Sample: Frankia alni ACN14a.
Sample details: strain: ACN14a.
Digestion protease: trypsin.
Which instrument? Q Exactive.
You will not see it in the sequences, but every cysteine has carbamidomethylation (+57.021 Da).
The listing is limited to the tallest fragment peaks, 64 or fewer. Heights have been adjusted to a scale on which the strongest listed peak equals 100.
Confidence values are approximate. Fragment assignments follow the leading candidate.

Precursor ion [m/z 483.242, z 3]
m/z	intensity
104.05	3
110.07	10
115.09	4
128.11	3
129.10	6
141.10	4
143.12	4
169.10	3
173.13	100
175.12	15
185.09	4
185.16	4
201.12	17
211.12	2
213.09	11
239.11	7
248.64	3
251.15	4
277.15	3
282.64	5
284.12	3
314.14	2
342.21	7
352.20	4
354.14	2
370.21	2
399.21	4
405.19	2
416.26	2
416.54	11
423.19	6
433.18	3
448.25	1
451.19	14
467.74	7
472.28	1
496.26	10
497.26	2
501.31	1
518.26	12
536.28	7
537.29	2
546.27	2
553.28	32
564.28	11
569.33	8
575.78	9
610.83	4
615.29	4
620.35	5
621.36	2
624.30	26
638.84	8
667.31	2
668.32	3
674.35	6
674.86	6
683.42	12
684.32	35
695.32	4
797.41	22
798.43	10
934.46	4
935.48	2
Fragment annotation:
  104.05 M immonium
  110.07 H immonium
  173.13 a2
  175.12 y1
  185.09 int PS
  201.12 b2
  211.12 int TH-CO
  213.09 int PD
  239.11 int TH
  248.64 y4++
  251.15 int HL
  277.15 y5++
  314.14 int PDT
  352.20 int THL
  354.14 int DTH
  399.21 y3
  416.54 y11+++
  451.19 int PDTH
  467.74 y8++
  496.26 y4
  518.26 y9++
  553.28 y5
  564.28 int PDTHL
  575.78 y10++
  615.29 y11-H2O++
  624.30 y11++
  684.32 y6
  695.32 int PDTHLM
  797.41 y7
  934.46 y8
Rank 1: SLPDTHLMGPSHR - confident, 99%
Chemical formula: C61H98N20O19S; Theoretical neutral mass: 1446.7038 Da; Explained intensity: 74%; Measured neutral mass: 1446.704 Da; Order not shown by the fragments: S1-L2, S11-H12